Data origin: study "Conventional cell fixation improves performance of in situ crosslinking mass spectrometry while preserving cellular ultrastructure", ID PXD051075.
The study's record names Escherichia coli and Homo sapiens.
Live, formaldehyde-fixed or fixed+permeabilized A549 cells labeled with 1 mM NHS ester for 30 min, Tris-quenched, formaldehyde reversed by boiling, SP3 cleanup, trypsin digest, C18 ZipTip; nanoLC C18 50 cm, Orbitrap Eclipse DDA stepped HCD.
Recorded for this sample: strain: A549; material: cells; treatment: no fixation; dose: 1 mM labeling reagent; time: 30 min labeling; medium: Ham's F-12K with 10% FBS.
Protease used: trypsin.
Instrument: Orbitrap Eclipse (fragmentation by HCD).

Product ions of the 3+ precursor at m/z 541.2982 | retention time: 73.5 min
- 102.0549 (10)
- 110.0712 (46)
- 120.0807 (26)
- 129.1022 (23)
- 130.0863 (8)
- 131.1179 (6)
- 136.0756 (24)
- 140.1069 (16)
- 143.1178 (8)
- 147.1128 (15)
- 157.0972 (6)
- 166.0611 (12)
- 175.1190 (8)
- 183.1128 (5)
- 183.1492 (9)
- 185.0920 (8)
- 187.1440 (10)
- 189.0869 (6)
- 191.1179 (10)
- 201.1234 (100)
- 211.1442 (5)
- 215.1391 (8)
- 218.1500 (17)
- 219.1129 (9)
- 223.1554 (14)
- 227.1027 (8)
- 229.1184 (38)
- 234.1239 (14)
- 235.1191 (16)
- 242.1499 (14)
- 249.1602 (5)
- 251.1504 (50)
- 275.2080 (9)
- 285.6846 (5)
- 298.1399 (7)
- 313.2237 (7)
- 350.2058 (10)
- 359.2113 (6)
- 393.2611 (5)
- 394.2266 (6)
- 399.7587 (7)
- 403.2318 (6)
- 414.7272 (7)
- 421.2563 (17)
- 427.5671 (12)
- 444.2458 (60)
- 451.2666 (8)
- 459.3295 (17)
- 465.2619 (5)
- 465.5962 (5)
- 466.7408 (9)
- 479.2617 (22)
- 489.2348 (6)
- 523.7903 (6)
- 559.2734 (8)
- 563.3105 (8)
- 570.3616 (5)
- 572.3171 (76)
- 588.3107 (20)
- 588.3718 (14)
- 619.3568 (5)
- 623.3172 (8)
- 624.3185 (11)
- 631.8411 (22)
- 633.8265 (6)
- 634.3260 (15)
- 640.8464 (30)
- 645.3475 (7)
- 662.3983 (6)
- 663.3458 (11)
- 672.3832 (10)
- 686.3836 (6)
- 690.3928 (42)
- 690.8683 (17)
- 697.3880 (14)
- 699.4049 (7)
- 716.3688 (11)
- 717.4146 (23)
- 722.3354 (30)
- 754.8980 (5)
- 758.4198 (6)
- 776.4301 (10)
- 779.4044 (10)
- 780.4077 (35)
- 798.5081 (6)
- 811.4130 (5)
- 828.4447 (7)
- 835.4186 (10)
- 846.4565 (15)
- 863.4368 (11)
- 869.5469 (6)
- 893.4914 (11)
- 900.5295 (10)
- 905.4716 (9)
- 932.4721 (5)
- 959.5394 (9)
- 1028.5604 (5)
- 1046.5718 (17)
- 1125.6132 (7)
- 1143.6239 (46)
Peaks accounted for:
immonium E 102.0549
immonium H 110.0712
y1-H2O 129.1022
y1-NH3 130.0863
y1 147.1128
internal PS-CO 157.0972
internal PS 185.0920
a2 201.1234
internal LH-CO 223.1554
b2 229.1184
internal HP 235.1191
internal LH 251.1504
y2 275.2080
y4-H2O++ 285.6846
internal K(prop)K 313.2237
y5-H2O++ 350.2058
y5++ 359.2113
y6-H2O++ 414.7272
y10+++ 427.5671
a4 451.2666
y3 459.3295
y11+++ 465.2619
y11+++ isotope 465.5962
b4 479.2617
y8++ 523.7903
y9-H2O++ 563.3105
y4-H2O 570.3616
y9++ 572.3171
y4 588.3718
y10-H2O++ 631.8411
y10++ 640.8464
b6 663.3458
y11++ 697.3880
y5-H2O 699.4049
y5 717.4146
b7-H2O 758.4198
b7 776.4301
y6-H2O 828.4447
y6 846.4565
b8 905.4716
y7 959.5394
y8-H2O 1028.5604
y8 1046.5718
y9-H2O 1125.6132
y9 1143.6239
Possible sequences:
1. DLLHPSLEEEK(prop)KK (0.65)
2. DLLHPSLEEEKK(prop)K (0.25)
Localization is not certain.